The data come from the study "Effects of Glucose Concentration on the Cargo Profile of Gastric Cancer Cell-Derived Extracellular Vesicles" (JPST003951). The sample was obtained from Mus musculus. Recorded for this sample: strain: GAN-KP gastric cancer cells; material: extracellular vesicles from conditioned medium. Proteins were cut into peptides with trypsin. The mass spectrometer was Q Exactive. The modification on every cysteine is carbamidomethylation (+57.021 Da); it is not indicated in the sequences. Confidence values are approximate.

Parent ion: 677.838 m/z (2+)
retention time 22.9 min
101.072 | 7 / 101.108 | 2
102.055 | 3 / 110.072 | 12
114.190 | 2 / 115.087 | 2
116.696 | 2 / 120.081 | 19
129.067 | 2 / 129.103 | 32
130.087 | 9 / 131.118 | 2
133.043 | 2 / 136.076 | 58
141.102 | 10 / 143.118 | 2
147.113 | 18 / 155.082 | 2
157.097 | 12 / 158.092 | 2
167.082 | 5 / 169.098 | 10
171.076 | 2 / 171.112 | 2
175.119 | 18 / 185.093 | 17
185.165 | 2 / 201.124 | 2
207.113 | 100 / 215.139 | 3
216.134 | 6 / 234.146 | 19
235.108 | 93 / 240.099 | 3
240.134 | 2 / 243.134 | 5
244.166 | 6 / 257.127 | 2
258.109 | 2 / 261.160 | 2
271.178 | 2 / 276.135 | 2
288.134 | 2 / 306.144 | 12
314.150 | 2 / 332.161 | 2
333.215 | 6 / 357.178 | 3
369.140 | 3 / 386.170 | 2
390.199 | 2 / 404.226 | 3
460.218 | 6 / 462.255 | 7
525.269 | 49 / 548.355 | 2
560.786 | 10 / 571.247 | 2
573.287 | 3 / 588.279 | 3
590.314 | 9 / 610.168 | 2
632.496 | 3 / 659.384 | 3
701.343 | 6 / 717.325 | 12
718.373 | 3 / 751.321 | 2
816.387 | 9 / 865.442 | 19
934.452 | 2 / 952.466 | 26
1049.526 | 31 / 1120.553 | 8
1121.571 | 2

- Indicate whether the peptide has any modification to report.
  Nope.

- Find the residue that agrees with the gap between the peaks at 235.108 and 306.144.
  Between the peaks lies a gap of 71.036, matching alanine (A), for which the residue mass is 71.037.

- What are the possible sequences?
  - AYAPSFQQEVSK (near certain)

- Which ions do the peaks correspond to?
  a2 207.113, b2 235.108, immonium Y 136.076, y9²⁺ 525.269, y1-H2O 129.103, y9 1049.526, y8 952.466, y2 234.146, immonium F 120.081, y7 865.442, y1 147.113, int(PS) 185.093, int(PS-CO) 157.097, int(PSFQQE) 717.325, b3 306.144, int(AP) 169.098, int(AP-CO) 141.102, y10²⁺ 560.786, y5 590.314, y1-NH3 130.087, y10 1120.553, immonium Q 101.072, y4 462.255, y3 333.215, int(PSFQ) 460.218, y6-NH3 701.343, y2-H2O 216.134, int(PS-H2O) 167.082, y6 718.373, immonium E 102.055, y5-NH3 573.287, int(QE-H2O) 240.099, int(PSFQQ) 588.279, int(QEV) 357.178, int(FQ) 276.135, int(YAP) 332.161, int(QE) 258.109, immonium K 101.108, int(QQE) 386.170, int(QQ) 257.127, b3-H2O 288.134

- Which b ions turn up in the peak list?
  b2 and b3.

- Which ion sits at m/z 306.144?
  The m/z 306.144 peak is b3, meaning the first 3 residues (AYA), charge 1+.

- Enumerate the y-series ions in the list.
  y1, y2, y3, y4, y5, y6, y7, y8, y9 and y10.

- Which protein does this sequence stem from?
  CUB domain-containing protein 1 (Cdcp1, Q5U462), residues 519 to 530.